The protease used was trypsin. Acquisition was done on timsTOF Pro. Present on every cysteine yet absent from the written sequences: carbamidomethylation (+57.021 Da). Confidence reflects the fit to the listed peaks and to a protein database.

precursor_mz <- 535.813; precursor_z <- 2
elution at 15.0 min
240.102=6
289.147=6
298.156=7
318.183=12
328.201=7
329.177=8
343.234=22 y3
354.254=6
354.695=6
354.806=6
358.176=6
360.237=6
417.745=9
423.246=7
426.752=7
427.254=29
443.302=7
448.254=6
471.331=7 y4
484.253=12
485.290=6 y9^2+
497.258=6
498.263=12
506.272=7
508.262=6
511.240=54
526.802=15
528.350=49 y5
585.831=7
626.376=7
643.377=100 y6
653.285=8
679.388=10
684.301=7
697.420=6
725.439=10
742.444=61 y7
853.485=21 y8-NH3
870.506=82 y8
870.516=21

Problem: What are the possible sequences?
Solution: {"TVQVN(+0.98)GKPVK": "99%"}

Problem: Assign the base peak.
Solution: The peak at m/z 643.377 belongs to y6, i.e. the last 6 residues (NGKPVK), charge 1+.